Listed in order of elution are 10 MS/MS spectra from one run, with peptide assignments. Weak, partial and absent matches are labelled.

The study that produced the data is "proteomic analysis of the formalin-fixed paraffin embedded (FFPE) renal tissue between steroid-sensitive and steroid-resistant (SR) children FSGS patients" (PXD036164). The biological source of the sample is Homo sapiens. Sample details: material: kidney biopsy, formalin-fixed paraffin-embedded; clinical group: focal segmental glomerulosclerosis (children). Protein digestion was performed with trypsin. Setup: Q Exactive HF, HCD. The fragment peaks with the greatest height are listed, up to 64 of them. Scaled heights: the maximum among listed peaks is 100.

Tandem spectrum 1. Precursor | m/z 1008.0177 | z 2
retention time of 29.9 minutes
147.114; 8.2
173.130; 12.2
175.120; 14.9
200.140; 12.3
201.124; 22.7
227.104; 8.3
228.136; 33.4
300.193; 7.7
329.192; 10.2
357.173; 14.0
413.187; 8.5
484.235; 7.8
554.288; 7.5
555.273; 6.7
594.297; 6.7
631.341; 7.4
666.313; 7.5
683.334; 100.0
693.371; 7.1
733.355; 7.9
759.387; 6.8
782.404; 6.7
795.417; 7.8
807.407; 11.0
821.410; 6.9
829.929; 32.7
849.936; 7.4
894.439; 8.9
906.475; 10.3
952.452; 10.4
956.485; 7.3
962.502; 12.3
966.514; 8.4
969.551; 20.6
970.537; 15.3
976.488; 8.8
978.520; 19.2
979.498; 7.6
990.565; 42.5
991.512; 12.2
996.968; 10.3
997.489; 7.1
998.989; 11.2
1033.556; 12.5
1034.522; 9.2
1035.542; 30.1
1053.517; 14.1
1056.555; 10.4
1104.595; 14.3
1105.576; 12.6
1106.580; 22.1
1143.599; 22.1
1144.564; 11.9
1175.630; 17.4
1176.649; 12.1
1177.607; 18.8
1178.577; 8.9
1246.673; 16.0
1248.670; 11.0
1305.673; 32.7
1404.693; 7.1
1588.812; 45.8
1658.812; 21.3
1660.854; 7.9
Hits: {"NLEPEWAAAASEVK(+14.02)EQTK": 0.20, "NLEPEWAAAASEVKE(+14.02)QTK": 0.10, "NLEPEWAAAASE(+14.02)VKEQTK": 0.10, "something else": 0.60}
The peaks do not settle the modification site.
Explained peaks under the best match: 147.114 is y1; 962.502 is y8; 1033.556 is y9; 1104.595 is y10; 1175.630 is y11; 1246.673 is y12; 1658.812 is y15; 829.929 is y15 2+; 894.439 is y16 2+; 228.136 is b2; 357.173 is b3; 1053.517 is b10; 821.410 is y15-NH3 2+; 200.140 is a2; 998.989 is precursor-H2O 2+

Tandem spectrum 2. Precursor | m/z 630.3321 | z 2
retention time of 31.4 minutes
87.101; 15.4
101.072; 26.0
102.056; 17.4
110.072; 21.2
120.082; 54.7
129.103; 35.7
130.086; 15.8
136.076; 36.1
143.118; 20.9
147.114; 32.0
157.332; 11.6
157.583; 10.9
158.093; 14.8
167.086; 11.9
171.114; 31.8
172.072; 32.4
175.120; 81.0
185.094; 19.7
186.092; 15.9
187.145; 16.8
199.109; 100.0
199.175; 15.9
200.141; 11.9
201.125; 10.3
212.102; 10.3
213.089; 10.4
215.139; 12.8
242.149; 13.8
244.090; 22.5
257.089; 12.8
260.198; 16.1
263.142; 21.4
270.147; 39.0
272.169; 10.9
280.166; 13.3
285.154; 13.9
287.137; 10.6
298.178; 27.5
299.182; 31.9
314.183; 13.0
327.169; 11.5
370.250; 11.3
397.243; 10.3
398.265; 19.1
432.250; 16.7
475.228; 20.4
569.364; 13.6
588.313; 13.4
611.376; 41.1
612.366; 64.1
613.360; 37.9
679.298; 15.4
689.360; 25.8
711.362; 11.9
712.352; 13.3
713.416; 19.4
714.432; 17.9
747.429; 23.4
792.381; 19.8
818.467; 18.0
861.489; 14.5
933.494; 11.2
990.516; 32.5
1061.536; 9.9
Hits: {"(+27.99)-AVAGDASESALLK": 0.85, "something else": 0.15}
Modified residues: formylation on the N-terminus
Chemical formula: C53H90N14O21
Precursor mass error: +7.3 ppm
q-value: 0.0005
Order taken from the database: A1-V2, S7-L11
Explained peaks: 147.114 is y1; 260.198 is y2; 747.429 is y7; 818.467 is y8; 933.494 is y9; 990.516 is y10; 199.109 is b2; 270.147 is b3; 327.169 is b4; 129.103 is y1-H2O; 130.086 is y1-NH3; 171.114 is a2; 242.149 is a3; 102.056 is Imm-E

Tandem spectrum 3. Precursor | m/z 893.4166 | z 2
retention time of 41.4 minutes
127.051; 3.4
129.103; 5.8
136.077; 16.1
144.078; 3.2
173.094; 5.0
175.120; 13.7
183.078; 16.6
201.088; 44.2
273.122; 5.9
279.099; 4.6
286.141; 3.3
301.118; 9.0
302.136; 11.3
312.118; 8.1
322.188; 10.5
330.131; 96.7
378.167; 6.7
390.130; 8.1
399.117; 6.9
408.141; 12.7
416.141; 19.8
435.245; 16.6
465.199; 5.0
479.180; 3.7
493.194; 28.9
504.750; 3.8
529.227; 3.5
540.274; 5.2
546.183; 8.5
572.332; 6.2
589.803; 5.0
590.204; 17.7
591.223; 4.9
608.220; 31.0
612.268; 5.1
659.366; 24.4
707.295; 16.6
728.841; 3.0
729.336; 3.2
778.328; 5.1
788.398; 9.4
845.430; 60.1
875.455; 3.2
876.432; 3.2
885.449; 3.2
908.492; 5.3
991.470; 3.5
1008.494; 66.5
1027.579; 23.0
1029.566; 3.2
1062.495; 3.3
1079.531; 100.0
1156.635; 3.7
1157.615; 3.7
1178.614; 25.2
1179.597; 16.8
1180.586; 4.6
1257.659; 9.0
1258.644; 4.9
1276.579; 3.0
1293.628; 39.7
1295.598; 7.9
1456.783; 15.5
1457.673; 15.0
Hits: {"(+27.99)-TAEYDVAYGESHLFR": 0.90}
Modified residues: formylation on the N-terminus
Chemical formula: C80H112N20O27
Precursor mass error: +10.1 ppm
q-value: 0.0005
Order taken from the database: T1-A2, G9-E10, H12-L13
Explained peaks: 175.120 is y1; 322.188 is y2; 572.332 is y4; 659.366 is y5; 845.430 is y7; 1008.494 is y8; 504.750 is y8 2+; 1079.531 is y9; 540.274 is y9 2+; 589.803 is y10 2+; 1293.628 is y11; 201.088 is b2; 330.131 is b3; 493.194 is b4; 608.220 is b5; 707.295 is b6; 778.328 is b7; 991.470 is y8-NH3; 1062.495 is y9-NH3; 183.078 is b2-H2O; 312.118 is b3-H2O; 173.094 is a2; 302.136 is a3; 465.199 is a4; 279.099 is int. YD; 286.141 is int. DVA; 378.167 is int. YDV; 390.130 is int. EYD-H2O; 408.141 is int. EYD; 479.180 is int. AEYD; 136.077 is Imm-Y

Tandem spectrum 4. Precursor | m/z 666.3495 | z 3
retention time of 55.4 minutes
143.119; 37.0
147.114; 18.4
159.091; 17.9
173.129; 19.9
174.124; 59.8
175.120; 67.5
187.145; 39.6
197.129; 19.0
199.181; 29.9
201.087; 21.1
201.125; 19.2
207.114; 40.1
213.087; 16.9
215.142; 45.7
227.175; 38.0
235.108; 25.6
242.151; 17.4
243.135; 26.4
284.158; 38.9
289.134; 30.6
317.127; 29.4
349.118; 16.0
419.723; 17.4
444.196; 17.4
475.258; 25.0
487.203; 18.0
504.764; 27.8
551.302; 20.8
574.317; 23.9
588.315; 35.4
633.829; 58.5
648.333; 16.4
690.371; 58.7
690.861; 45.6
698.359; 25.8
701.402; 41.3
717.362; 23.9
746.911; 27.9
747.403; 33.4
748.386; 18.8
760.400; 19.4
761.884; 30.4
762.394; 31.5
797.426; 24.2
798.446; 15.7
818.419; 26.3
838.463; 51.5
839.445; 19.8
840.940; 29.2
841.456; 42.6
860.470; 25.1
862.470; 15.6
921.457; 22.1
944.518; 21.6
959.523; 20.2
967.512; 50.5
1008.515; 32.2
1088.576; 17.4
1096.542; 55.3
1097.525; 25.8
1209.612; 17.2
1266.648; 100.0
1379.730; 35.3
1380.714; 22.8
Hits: none found

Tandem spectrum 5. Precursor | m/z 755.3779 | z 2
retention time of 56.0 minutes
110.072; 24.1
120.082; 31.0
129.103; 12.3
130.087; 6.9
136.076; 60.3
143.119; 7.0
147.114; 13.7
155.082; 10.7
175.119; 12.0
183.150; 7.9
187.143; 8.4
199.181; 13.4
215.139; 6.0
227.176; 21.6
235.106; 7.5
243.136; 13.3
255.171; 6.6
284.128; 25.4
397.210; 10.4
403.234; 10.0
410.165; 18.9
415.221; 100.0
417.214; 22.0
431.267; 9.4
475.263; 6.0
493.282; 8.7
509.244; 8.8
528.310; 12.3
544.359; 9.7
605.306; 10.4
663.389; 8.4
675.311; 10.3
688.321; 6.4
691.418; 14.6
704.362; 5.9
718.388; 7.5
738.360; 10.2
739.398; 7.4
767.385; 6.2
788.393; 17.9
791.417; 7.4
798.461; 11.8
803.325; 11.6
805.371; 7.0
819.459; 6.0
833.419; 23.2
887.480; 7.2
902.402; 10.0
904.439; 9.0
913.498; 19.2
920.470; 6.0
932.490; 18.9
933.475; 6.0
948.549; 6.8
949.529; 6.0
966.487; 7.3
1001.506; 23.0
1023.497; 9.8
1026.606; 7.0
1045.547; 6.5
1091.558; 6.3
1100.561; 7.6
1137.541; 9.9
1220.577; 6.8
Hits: {"(+27.99)-AFYVNVLNEEQR": 0.40, "something else": 0.60}
Explained peaks: 175.119 is y1; 675.311 is y5; 788.393 is y6; 1001.506 is y8; 1100.561 is y9; 410.165 is b3; 509.244 is b4; 120.082 is Imm-F; 136.076 is Imm-Y

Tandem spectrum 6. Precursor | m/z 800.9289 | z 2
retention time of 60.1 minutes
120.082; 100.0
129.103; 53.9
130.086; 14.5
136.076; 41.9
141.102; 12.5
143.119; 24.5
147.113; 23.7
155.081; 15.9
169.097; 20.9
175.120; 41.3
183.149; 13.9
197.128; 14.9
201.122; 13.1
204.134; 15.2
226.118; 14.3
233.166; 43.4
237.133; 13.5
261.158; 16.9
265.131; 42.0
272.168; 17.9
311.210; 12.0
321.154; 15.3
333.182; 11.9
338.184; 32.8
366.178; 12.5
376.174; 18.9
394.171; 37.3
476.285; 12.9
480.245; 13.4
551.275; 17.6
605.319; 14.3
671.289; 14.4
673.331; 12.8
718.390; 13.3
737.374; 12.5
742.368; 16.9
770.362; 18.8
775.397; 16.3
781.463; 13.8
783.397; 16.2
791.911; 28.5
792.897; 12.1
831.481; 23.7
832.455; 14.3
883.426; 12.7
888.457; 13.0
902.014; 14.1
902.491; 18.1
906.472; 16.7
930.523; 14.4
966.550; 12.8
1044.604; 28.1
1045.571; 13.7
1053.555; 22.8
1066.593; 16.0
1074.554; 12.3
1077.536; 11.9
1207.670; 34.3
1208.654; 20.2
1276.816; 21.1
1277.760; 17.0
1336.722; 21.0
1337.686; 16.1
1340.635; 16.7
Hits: {"(+27.99)-VHEYNVLLETLSR": 0.85, "something else": 0.15}
Modified residues: formylation on the N-terminus
Chemical formula: C71H113N19O23
Precursor mass error: +11.0 ppm
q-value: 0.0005
Order taken from the database: T10-S12
Explained peaks: 175.120 is y1; 476.285 is y4; 605.319 is y5; 831.481 is y7; 1044.604 is y9; 1207.670 is y10; 1336.722 is y11; 737.374 is y12 2+; 265.131 is b2; 394.171 is b3; 671.289 is b5; 770.362 is b6; 883.426 is b7; 237.133 is a2; 366.178 is a3; 791.911 is precursor-H2O 2+; 136.076 is Imm-Y

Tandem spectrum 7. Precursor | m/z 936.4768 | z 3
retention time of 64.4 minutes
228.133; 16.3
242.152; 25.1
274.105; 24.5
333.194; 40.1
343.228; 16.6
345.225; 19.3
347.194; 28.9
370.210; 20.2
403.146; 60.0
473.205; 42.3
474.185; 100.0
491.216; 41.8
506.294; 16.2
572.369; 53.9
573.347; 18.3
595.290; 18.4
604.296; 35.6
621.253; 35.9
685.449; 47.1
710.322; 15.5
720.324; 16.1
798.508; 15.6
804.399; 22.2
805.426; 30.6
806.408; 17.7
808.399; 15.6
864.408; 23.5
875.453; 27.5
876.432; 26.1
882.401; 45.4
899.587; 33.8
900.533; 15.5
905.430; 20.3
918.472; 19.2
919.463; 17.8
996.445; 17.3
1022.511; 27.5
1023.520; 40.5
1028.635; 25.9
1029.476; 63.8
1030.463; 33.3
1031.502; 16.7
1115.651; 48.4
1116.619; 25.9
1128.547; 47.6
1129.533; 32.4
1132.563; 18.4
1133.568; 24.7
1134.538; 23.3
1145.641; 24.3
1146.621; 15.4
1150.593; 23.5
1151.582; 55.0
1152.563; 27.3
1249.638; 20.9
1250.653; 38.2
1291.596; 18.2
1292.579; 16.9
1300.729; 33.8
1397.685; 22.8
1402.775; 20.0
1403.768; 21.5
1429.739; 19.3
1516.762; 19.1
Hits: {"GH(+57.02)TEIDTAFVYSEGQSETILGGLGLR": 0.25, "(+57.02)-GHTEIDTAFVYSEGQSETILGGLGLR": 0.05, "something else": 0.70}
The peaks do not settle the modification site.
Explained peaks under the best match: 345.225 is y3; 685.449 is y7; 343.228 is y7 2+; 798.508 is y8; 899.587 is y9; 1028.635 is y10; 1115.651 is y11; 1300.729 is y13; 1429.739 is y14; 595.290 is b5; 710.322 is b6; 882.401 is b8; 1029.476 is b9; 1128.547 is b10; 1291.596 is b11; 506.294 is y10-NH3 2+; 864.408 is b8-H2O; 996.445 is b18-H2O 2+; 274.105 is int. SEG

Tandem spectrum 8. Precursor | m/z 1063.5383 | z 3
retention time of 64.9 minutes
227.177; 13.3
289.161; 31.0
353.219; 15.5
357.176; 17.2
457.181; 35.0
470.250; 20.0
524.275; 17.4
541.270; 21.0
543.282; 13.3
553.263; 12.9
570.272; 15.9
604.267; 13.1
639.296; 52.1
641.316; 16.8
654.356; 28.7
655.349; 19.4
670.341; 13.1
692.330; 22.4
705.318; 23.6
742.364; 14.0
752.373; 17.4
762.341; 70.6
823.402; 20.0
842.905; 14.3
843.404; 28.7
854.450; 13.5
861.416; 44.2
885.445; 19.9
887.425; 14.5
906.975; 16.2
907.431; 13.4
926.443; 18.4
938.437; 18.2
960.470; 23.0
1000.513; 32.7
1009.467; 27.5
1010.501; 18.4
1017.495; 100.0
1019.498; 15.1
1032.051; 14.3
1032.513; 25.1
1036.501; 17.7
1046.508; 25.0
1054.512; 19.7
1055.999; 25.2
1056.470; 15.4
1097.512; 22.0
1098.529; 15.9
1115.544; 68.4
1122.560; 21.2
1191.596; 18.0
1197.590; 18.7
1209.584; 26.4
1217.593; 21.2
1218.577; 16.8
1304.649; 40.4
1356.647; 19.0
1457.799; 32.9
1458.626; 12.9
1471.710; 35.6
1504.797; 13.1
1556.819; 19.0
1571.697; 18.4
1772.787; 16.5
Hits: {"PGLAMALSGSTEPC(+57.02)AQLSISSIGVVGTAEDNR": 0.90}
Modified residues: carbamidomethylation on C14
Chemical formula: C132H222N38O49S2
Precursor mass error: +13.8 ppm
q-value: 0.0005
Order taken from the database: P1-M5, S8-S10, T11-E12, P13-Q16, L17-I19, S21-I22, A28-D30, N31-R32
Explained peaks: 289.161 is y2; 604.267 is y5; 705.318 is y6; 762.341 is y7; 861.416 is y8; 960.470 is y9; 1017.495 is y10; 1217.593 is y12; 1304.649 is y13; 470.250 is b5; 541.270 is b6; 654.356 is b7; 885.445 is b10; 1115.544 is b12; 1571.697 is b16; 843.404 is y8-H2O; 1097.512 is b12-H2O; 570.272 is int. PC(+57.02)AQL

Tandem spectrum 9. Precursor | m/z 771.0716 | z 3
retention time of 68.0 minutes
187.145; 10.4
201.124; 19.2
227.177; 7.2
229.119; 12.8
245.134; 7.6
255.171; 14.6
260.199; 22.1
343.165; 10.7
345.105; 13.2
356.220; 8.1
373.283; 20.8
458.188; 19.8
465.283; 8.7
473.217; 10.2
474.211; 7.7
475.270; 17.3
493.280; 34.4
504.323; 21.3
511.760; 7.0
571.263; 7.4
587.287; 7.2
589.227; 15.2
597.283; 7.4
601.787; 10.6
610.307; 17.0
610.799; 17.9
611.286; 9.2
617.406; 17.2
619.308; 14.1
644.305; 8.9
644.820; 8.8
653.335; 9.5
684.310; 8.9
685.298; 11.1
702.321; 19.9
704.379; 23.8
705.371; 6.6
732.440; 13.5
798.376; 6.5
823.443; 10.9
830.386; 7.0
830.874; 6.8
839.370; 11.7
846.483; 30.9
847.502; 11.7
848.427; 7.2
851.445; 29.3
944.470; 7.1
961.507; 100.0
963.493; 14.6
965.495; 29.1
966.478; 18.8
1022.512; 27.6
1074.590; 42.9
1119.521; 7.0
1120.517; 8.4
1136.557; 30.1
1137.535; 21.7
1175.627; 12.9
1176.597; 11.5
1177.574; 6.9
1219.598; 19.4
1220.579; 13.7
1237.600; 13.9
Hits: {"(+27.99)-IITHPNFNGNTLDNDIMLIK": 0.85, "something else": 0.15}
Modified residues: formylation on the N-terminus
Chemical formula: C102H163N27O32S
Precursor mass error: +10.9 ppm
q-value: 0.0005
Order taken from the database: I1-I2, P5-N6, I19-K20
Explained peaks: 260.199 is y2; 373.283 is y3; 187.145 is y3 2+; 504.323 is y4; 617.406 is y5; 732.440 is y6; 846.483 is y7; 961.507 is y8; 1074.590 is y9; 1175.627 is y10; 255.171 is b2; 356.220 is b3; 493.280 is b4; 704.379 is b6; 851.445 is b7; 965.495 is b8; 1022.512 is b9; 511.760 is b9 2+; 1136.557 is b10; 1237.600 is b11; 619.308 is b11 2+; 944.470 is y8-NH3; 475.270 is b4-H2O; 1119.521 is b10-NH3; 1219.598 is b11-H2O; 1220.579 is b11-NH3; 610.307 is b11-H2O 2+; 610.799 is b11-NH3 2+; 227.177 is a2; 465.283 is a4; 201.124 is int. LD-CO; 229.119 is int. LD; 245.134 is int. IM; 343.165 is int. LDN; 345.105 is int. DND; 458.188 is int. LDND; 473.217 is int. PNFN; 1120.517 is b10-NH3 isotope

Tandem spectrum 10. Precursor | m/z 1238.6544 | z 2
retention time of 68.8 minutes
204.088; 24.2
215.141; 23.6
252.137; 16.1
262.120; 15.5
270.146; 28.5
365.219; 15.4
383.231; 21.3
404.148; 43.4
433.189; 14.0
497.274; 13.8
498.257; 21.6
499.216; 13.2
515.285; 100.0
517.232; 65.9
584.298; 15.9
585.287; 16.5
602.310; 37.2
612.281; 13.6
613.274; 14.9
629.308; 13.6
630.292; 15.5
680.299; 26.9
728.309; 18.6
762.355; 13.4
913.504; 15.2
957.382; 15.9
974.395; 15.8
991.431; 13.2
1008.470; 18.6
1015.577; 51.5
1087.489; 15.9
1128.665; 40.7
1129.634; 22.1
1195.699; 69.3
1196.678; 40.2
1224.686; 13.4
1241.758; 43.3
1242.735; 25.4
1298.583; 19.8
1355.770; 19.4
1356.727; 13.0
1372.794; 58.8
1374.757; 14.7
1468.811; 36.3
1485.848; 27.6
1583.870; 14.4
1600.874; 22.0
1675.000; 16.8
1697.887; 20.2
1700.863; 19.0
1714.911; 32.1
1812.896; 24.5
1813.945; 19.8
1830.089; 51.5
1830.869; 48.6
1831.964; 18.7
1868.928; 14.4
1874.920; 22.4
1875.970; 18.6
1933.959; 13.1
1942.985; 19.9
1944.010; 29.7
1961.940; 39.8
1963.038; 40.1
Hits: {"(+27.99)-M(+15.99)LDLYSQISSVPIGYSHPALLK": 0.40, "something else": 0.60}
Explained peaks: 1468.811 is y14; 404.148 is b3; 517.232 is b4; 680.299 is b5; 1008.470 is b8; 499.216 is b4-H2O